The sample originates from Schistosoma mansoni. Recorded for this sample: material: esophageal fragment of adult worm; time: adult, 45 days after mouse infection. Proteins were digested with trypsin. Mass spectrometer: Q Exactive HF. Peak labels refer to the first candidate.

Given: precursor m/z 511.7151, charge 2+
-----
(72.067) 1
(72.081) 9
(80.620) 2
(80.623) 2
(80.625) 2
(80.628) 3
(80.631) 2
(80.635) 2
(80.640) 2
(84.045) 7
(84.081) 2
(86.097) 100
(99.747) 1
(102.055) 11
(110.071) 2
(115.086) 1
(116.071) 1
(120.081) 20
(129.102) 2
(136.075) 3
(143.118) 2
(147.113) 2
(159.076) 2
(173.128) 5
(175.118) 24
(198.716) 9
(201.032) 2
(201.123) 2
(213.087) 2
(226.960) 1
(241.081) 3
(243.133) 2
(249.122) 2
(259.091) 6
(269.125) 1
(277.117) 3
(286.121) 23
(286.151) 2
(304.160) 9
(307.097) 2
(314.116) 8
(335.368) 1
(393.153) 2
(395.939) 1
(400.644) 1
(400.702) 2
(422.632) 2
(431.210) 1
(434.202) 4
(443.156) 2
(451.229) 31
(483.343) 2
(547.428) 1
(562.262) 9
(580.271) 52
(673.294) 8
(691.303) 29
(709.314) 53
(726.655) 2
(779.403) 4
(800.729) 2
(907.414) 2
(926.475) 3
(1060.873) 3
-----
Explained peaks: 84.045 = imm. E-18; 86.097 = imm. L/I; 102.055 = imm. E; 120.081 = imm. F; 175.118 = y1; 201.032 = b2; 241.081 = internal EE-18; 243.133 = internal IE; 249.122 = internal EF-28; 259.091 = internal EE; 277.117 = internal EF; 286.121 = a3; 286.151 = y2-18; 304.160 = y2; 314.116 = b3; 431.210 = y7-18^2+; 434.202 = y3-17; 443.156 = b4; 451.229 = y3; 562.262 = y4-18; 580.271 = y4; 691.303 = y5-18; 709.314 = y5
Rank 1: C(pyrocam)GIEEFER - moderate, 75%